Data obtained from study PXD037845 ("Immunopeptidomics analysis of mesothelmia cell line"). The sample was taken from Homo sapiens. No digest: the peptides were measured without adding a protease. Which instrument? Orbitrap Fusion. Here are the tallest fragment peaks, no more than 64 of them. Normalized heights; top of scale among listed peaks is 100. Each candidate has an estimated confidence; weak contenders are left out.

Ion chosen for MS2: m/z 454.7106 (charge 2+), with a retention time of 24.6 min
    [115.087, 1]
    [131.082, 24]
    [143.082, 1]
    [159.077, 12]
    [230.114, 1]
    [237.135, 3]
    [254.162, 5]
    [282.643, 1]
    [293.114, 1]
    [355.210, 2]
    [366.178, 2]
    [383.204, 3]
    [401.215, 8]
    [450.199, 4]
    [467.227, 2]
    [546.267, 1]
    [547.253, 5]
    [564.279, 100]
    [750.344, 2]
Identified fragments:
  115.087 internal-AA-CO
  131.082 a2
  143.082 internal-AA
  159.077 b2
  230.114 b3
  254.162 internal-PR
  282.643 y4 2+
  293.114 y2-H2O
  383.204 internal-PRE
  450.199 y3-NH3
  467.227 y3
  546.267 y4-H2O
  547.253 y4-NH3
  564.279 y4
  750.344 y6
Candidate peptides:
* SAADPREY - 0.95
Modified residues: none
Monoisotopic mass: 907.4036 Da
Precursor error: +3.4 ppm
Matched intensity: 92%
Cleavages seen: 4 of 7
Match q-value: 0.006
Source protein: Cell surface hyaluronidase CEMIP2 (CEMIP2, Q9UHN6)
Species: Homo sapiens
Order not shown by the fragments: S1-A2, R6-Y8